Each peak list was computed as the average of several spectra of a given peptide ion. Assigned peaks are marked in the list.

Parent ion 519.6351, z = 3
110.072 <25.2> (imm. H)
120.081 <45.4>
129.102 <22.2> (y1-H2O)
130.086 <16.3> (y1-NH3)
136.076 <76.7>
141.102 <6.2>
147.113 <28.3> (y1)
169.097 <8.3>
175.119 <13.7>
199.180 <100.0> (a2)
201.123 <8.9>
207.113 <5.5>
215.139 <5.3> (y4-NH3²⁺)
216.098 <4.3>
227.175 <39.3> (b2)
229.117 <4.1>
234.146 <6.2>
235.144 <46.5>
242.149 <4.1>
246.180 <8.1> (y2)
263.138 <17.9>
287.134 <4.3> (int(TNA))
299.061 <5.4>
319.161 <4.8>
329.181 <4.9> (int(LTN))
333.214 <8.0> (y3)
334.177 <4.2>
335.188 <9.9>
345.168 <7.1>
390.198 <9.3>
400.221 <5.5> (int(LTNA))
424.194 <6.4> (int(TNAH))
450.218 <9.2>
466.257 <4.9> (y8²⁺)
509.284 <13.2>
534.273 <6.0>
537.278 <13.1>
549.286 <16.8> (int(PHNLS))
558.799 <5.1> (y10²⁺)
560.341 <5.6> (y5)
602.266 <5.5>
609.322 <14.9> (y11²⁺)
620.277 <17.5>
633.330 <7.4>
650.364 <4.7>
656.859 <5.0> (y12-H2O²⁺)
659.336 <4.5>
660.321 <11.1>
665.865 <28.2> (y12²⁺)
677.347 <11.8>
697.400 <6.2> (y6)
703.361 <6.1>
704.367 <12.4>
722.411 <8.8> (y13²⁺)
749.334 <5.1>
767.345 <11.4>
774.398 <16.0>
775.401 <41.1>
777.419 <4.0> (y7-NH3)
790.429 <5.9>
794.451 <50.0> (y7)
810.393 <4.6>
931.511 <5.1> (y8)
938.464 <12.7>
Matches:
#1 ILLTNAHPHNLSVK (confidence 99%)
Modified residues: none; Backbone bonds with an ion: 11 of 13

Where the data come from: organism=Escherichia coli. Spectra were acquired by HCD fragmentation.